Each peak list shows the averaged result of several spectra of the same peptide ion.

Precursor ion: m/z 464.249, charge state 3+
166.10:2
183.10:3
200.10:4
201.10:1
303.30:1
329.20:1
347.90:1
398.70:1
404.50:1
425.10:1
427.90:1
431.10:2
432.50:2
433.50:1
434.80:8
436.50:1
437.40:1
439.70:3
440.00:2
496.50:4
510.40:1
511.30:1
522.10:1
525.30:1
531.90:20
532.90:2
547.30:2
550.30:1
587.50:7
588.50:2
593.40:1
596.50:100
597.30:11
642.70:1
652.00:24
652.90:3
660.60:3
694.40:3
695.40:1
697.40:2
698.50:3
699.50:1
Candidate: AQEALAIFDERK
Match confidence: confident
Molecular formula: C61H99N17O20
Intensity explained: 64%
Protein match: Thiamine thiazole synthase (thi2, P40998)
Protein positions: 310-321
Protein's organism: Schizosaccharomyces pombe
Residues the ladder does not order: A6-I7, F8-K12
Fragment annotation:
* 183.10 = b2-NH3
* 200.10 = b2
* 439.70 = y7 2+
* 496.50 = y8 2+
* 531.90 = y9 2+
* 587.50 = y10-H2O 2+
* 596.50 = y10 2+
* 660.60 = y11 2+
* 694.40 = y5
* 695.40 = y5 iso1
* 697.40 = b7

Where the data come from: The sample derives from Schizosaccharomyces pombe. How were the ions fragmented? By CID. The fragment scans are low resolution (about ±0.5 m/z).